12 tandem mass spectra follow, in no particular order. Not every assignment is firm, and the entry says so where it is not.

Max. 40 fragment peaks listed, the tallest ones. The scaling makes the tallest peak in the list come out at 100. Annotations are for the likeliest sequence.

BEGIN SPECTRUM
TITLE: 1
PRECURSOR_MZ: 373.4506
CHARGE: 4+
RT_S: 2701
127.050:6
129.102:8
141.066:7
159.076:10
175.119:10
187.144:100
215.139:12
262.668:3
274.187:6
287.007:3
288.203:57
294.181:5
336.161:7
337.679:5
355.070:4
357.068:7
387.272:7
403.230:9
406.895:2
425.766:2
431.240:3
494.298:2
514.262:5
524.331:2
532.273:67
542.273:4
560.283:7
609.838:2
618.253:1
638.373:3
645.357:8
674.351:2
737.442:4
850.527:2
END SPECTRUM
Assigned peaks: 175.119 = y1+ +R, 274.187 = y2+ +V, 387.272 = y3+ +L, 524.331 = y4+ +H, 262.668 = y4++, 638.373 = y5+ +N, 737.442 = y6+ +V, 850.527 = y7+ +I, 425.766 = y7++, 494.298 = y8++ +H, 609.838 = y11++ +SGS, 406.895 = y11+++
Best candidate: GNTSGSHIVNHLVR
Certainty: 90%

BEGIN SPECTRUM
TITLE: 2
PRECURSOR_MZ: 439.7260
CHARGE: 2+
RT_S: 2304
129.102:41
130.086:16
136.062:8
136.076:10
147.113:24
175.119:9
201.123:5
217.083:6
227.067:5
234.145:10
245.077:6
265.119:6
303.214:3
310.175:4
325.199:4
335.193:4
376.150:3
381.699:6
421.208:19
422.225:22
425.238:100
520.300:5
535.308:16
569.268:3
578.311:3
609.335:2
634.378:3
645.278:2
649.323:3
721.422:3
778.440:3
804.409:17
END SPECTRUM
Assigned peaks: 147.113 = y1+ +K, 234.145 = y2+ +S, 335.193 = y3+ +T, 422.225 = y4+ +S, 535.308 = y5+ +L, 634.378 = y6+ +V, 245.077 = b2+ +ED, 129.102 = y1-H2O+, 130.086 = y1-NH3+, 227.067 = b2-H2O+, 217.083 = a2+
Best candidate: EDVLSTSK
Certainty: 99%

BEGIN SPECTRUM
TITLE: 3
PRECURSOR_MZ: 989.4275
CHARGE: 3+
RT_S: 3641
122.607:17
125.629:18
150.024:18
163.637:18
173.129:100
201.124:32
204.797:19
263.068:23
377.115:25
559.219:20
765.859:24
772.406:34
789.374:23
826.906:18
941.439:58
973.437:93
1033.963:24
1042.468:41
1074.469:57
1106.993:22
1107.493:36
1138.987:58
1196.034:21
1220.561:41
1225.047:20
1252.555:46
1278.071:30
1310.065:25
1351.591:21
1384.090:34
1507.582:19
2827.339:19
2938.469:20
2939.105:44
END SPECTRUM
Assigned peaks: 772.406 = y6+, 765.859 = y13++, 973.437 = y17++, 1074.469 = y19++ +SD, 1138.987 = y20++ +E, 1252.555 = y23++ +GGL, 1310.065 = y24++ +D, 201.124 = b2+ +TV, 941.439 = y17-CH4SO++, 1042.468 = y19-CH4SO++, 1106.993 = y20-CH4SO++, 1278.071 = y24-CH4SO++, 559.219 = b6-H2O+, 173.129 = a2+, 263.068 = internal M(ox)D, 377.115 = internal M(ox)DGG, 1107.493 = y20-CH4SO++ M+1
Best candidate: TVM(ox)DGGLESDGPNM(ox)TENGLEDESRPQR
Certainty: 90%

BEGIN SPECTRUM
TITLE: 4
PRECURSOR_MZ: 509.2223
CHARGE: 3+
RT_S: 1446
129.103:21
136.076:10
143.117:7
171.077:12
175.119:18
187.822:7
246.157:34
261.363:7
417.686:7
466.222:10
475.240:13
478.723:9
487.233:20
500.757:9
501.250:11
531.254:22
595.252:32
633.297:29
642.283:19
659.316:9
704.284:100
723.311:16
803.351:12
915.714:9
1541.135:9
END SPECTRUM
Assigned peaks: 175.119 = y1+ +R, 246.157 = y2+ +A, 595.252 = y5+ +SM(ox)D, 723.311 = y6+ +Q, 704.284 = b6+, 803.351 = b7+ +V, 531.254 = y5-CH4SO+, 659.316 = y6-CH4SO+
Best candidate: SRSEEDVQSM(ox)DAR
Certainty: 90%

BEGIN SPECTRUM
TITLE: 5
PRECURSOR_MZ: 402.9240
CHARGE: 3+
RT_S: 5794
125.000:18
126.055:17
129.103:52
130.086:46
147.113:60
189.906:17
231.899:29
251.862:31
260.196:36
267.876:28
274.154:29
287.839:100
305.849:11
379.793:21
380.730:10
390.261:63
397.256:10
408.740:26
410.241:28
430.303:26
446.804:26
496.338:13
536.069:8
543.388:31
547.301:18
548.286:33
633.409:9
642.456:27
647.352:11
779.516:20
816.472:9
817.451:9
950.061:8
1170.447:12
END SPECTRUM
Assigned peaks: 147.113 = y1+ +K, 260.196 = y2+ +L, 430.303 = y4+ +GI, 543.388 = y5+ +L, 642.456 = y6+ +V, 779.516 = y7+ +H, 390.261 = y7++, 446.804 = y8++ +L, 496.338 = y9++ +V, 129.103 = y1-H2O+, 130.086 = y1-NH3+, 410.241 = b4-H2O+, 547.301 = b5-H2O+, 548.286 = b5-NH3+, 274.154 = b5-H2O++, 647.352 = b6-NH3+, 816.472 = b8-H2O+, 817.451 = b8-NH3+, 408.740 = b8-H2O++
Best candidate: QSVLHVLGILK
Certainty: 99%

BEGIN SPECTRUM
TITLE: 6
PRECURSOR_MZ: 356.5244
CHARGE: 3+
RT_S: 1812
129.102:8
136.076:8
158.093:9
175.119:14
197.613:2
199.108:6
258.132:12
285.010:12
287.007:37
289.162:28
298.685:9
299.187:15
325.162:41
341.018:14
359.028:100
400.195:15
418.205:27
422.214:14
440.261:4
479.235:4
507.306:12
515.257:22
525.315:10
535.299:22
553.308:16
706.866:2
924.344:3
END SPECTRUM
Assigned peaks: 175.119 = y1+ +R, 289.162 = y3+ +GG, 418.205 = y4+ +E, 515.257 = y5+ +P, 258.132 = y5++, 553.308 = b5+, 158.093 = y1-NH3+, 400.195 = y4-H2O+, 325.162 = b3-H2O+, 422.214 = b4-H2O+, 535.299 = b5-H2O+, 525.315 = a5+
Best candidate: EGRPLPEGGR
Certainty: 90%

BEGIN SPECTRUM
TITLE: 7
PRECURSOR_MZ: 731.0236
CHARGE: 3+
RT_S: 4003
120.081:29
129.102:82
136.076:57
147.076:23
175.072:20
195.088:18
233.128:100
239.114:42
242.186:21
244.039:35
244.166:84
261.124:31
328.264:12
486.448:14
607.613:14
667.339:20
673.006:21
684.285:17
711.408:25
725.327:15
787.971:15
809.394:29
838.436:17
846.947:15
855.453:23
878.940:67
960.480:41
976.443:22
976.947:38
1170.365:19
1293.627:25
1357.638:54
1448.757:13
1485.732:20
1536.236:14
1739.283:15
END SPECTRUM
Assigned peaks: 244.166 = y2+ +PK, 711.408 = y7+, 855.453 = y9+ +SG, 1357.638 = y13+, 1485.732 = y14+ +K, 878.940 = y17++ +GTL, 960.480 = y18++ +Y, 673.006 = y19+++ +P, 175.072 = b2+ +SS, 129.102 = y1-H2O+, 838.436 = y9-NH3+, 846.947 = y17-CH4SO++, 147.076 = a2+, 136.076 = Imm-Y
Best candidate: SSPYGTLKPEEM(ox)SGPGLAEPK
Certainty: 90%

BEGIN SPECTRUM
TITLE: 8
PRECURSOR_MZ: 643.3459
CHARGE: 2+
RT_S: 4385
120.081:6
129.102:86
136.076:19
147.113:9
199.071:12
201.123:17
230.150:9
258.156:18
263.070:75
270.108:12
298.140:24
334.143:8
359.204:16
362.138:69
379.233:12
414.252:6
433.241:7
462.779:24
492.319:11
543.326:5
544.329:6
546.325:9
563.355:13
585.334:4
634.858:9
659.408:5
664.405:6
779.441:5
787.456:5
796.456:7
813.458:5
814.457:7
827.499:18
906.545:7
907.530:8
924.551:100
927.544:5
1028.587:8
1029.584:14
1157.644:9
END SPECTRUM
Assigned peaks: 147.113 = y1+ +K, 433.241 = y4+ +ATN, 546.325 = y5+ +L, 659.408 = y6+ +I, 827.499 = y8+ +PA, 414.252 = y8++, 924.551 = y9+ +P, 462.779 = y9++, 263.070 = b2+ +M(ox)D, 362.138 = b3+ +V, 129.102 = y1-H2O+, 906.545 = y9-H2O+, 907.530 = y9-NH3+, 199.071 = b2-CH4SO+, 298.140 = b3-CH4SO+, 334.143 = a3+, 379.233 = internal PPAI, 492.319 = internal PPAIL, 563.355 = internal PPAILA
Best candidate: M(ox)DVPPAILATNK
Certainty: 99%

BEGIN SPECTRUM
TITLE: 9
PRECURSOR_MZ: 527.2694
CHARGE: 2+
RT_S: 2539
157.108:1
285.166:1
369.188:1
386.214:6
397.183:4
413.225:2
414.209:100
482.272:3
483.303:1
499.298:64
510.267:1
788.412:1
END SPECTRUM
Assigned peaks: 788.412 = y6+, 157.108 = y1-H2O+
Best candidate: HQLEEELR
Certainty: 60%

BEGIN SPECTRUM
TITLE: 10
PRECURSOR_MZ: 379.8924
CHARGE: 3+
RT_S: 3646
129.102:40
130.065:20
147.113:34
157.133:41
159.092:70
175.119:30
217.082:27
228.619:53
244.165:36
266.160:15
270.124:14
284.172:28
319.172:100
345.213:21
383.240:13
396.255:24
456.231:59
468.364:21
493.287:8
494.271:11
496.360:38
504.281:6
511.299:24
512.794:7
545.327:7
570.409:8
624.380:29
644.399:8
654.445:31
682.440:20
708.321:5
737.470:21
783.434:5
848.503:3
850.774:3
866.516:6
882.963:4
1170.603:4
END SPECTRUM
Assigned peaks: 147.113 = y1+ +K, 284.172 = y2+ +H, 383.240 = y3+ +V, 511.299 = y4+ +Q, 624.380 = y5+ +I, 737.470 = y6+ +L, 866.516 = y7+ +E, 512.794 = y9++ +AS, 129.102 = y1-H2O+, 266.160 = y2-H2O+, 493.287 = y4-H2O+, 494.271 = y4-NH3+, 848.503 = y7-H2O+, 504.281 = y9-NH3++, 157.133 = a2+, 244.165 = a3+
Best candidate: LASELIQVHK
Certainty: 99%

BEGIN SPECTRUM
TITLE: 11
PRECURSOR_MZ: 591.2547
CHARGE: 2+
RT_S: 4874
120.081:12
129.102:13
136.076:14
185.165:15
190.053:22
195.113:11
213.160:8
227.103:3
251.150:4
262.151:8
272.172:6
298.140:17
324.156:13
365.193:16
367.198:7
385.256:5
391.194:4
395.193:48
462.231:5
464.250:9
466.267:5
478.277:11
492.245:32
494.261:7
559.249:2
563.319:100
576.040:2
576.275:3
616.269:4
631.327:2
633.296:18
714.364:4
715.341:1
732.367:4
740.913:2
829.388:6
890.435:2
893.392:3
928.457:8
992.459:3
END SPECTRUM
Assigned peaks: 272.172 = y2+ +PR, 385.256 = y3+ +L, 631.327 = y5+ +MD, 893.392 = y7+ +DM(ox), 992.459 = y8+ +V, 190.053 = b1+ +(ac)-M(ox), 714.364 = y6-CH4SO+, 829.388 = y7-CH4SO+, 928.457 = y8-CH4SO+
Best candidate: (ac)-M(ox)VDM(ox)MDLPR
Certainty: 85%

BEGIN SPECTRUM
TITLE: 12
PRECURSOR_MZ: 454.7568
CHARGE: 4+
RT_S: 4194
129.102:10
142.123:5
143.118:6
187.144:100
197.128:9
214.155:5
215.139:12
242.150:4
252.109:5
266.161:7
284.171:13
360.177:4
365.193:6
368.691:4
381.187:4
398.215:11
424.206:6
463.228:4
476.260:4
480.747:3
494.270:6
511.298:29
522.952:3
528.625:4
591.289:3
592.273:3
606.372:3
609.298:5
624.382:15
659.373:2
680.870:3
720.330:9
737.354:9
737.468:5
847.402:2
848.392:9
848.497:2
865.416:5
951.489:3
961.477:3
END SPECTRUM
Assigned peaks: 284.171 = y2+ +HK, 398.215 = y3+ +N, 511.298 = y4+ +L, 624.382 = y5+ +I, 737.468 = y6+ +L, 680.870 = y11++, 215.139 = b2+ +TI, 951.489 = b8+, 129.102 = y1-H2O+, 266.161 = y2-H2O+, 381.187 = y3-NH3+, 494.270 = y4-NH3+, 848.497 = y7-NH3+, 197.128 = b2-H2O+, 187.144 = a2+, 214.155 = internal IQ-CO, 242.150 = internal IQ, 252.109 = internal NH, 365.193 = internal LNH
Best candidate: TIQLTHEQQLILNHK
Certainty: 99%

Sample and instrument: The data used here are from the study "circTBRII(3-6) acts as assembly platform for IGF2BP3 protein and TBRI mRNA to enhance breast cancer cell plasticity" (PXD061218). Organism(s): Homo sapiens. Sample conditions: strain: MDA-MB-231; material: cell lysate; extract: RNA pull-down with biotinylated antisense probe, on-bead tryptic digest. The proteins were cleaved with trypsin. Measured on Orbitrap Exploris 480 (HCD).